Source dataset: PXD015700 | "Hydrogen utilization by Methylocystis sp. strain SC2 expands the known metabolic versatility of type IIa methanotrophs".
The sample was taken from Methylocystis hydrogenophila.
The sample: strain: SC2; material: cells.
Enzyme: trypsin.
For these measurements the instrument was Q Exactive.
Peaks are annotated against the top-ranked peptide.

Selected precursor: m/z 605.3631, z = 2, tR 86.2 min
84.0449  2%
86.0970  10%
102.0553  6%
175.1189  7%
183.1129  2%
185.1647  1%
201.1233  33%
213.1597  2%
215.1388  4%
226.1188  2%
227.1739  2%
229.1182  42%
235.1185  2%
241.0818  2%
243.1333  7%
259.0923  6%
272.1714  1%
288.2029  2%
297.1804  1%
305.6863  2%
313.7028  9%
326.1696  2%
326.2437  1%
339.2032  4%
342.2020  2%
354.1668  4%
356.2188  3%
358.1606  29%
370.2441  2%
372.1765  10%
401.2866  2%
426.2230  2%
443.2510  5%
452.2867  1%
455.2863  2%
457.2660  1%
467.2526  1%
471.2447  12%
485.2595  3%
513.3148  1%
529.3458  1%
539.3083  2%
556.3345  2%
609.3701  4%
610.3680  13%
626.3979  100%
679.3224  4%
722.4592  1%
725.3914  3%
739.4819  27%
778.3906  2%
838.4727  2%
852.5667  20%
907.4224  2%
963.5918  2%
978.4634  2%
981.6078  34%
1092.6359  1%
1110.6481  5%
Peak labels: y5 626.3979 | b2 229.1182 | y8 981.6078 | a2 201.1233 | b3 358.1606 | y6 739.4819 | y7 852.5667 | b4 471.2447 | int EEL 372.1765 | imm L/I 86.0970 | y5++ 313.7028 | int EL 243.1333 | y1 175.1189 | int EE 259.0923 | imm E 102.0553 | y9 1110.6481 | a4 443.2510 | y5-NH3 609.3701 | int EEL-H2O 354.1668 | int LPQ 339.2032 | int EL-CO 215.1388 | int EELL 485.2595 | int ELL 356.2188 | int LL 227.1739 | y8-H2O 963.5918 | y3 401.2866 | int PQ 226.1188 | y2 288.2029 | imm E-H2O 84.0449 | y6++ 370.2441 | int EE-H2O 241.0818 | int LLPQ 452.2867 | y4 529.3458 | y6-NH3 722.4592 | y9-H2O 1092.6359
Best match: VEELLPQLIR [99%]
PTMs: none | Error: -1.0 ppm | Matched intensity: 88% | Bond coverage: 9 of 9 | Precursor neutral mass: 1208.712 Da